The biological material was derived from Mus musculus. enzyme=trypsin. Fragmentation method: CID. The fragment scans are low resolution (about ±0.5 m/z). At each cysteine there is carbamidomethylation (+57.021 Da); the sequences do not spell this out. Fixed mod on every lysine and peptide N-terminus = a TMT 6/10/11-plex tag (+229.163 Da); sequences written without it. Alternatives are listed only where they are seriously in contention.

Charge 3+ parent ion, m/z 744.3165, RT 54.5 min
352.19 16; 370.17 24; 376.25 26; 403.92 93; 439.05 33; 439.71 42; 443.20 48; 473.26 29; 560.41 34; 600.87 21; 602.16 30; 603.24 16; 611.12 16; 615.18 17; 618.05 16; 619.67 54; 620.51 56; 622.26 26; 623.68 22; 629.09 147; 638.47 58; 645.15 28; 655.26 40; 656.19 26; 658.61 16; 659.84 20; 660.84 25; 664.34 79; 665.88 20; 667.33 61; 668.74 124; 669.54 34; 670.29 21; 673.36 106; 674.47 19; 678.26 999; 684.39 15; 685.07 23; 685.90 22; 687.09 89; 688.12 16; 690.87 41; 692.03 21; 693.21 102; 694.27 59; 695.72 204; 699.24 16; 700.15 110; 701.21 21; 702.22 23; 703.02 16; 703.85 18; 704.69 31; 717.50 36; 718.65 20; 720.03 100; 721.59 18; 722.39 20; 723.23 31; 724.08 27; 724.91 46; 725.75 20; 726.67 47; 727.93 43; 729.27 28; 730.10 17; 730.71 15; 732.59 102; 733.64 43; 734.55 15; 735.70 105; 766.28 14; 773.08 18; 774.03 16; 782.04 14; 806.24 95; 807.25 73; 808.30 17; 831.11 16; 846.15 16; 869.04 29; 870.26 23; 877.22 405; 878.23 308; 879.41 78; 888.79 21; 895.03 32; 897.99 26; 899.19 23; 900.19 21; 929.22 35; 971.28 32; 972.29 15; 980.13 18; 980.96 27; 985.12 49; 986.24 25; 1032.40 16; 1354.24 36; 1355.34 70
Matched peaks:
b7+	877.22
y10++	629.09
y11-H2O++	668.74
b5+	693.21
b6+	806.24
b6++	403.92
b5+ 13C	694.27
y7+	985.12
y11+	1354.24
y4+	602.16
y6+	897.99
b4+	622.26
y7+ 13C	986.24
Plausible peptides:
1) GGDYALAPGSQSS[Phospho]EM[Oxidation]S[Phospho]LR 55%
2) GGDYALAPGSQS[Phospho]SEM[Oxidation]S[Phospho]LR 25%
3) GGDYALAPGS[Phospho]QSSEM[Oxidation]S[Phospho]LR 15%
The site of the modification is ambiguous.